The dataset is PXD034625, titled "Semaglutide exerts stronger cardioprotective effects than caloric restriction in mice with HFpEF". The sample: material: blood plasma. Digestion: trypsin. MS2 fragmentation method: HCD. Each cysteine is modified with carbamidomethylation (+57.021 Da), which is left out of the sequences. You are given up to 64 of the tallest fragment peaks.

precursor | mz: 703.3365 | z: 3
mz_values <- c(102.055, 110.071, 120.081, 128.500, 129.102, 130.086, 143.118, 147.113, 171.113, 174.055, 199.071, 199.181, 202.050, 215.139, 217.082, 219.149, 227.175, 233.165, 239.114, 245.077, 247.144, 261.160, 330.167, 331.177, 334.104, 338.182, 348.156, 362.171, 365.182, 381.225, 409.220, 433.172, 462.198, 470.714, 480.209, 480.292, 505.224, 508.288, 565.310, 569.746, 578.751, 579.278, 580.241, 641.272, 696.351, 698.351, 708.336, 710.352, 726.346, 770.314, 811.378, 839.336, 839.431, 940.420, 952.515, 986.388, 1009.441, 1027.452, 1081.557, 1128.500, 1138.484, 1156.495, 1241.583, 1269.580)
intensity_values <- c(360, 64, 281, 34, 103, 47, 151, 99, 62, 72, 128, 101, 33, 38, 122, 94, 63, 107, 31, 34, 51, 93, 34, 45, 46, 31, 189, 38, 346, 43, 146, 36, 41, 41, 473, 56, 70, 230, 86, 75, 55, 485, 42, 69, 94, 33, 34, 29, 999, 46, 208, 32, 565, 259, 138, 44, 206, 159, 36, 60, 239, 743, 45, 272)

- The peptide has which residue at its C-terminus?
  That is lysine (K).

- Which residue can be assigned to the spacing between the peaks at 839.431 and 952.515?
  Gap: 113.084 | Match: leucine or isoleucine (L/I) | Residue mass: 113.084

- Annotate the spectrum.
  102.055  immonium E
110.071  immonium H
120.081  immonium F
129.102  y1-H2O
130.086  y1-NH3
143.118  a2
147.113  y1
171.113  b2
199.071  internal ES-H2O
199.181  internal II-CO
217.082  internal ES
219.149  internal FV-CO
227.175  internal II
233.165  internal IF-CO
239.114  internal TH
245.077  internal DE
247.144  internal FV
261.160  internal IF
330.167  internal SEI
334.104  internal DW[+31.9898]
338.182  internal VTH
348.156  y2-NH3
362.171  internal FVD
365.182  y2
381.225  a4
409.220  b4
433.172  internal VDW[+31.9898]
462.198  y3-H2O
470.714  b9^2
480.209  y3
480.292  a5
505.224  b10-H2O^2
508.288  b5
565.310  b6
569.746  b11-H2O^2
578.751  b11^2
579.278  y4
580.241  internal FVDW[+31.9898]
696.351  b7
708.336  y5-H2O
726.346  y5
811.378  b8
839.431  y6
940.420  b9
952.515  y7
1009.441  b10-H2O
1027.452  b10
1081.557  y8
1128.500  a11
1138.484  b11-H2O
1156.495  b11
1241.583  a12
1269.580  b12

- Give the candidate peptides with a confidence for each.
  AVTHVGMDESEIIFVDW[+31.9898]K, probability 90%

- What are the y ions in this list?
  y1, y2, y3, y4, y5, y6, y7 and y8.

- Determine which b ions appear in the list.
  b2, b4, b5, b6, b7, b8, b9, b10, b11 and b12.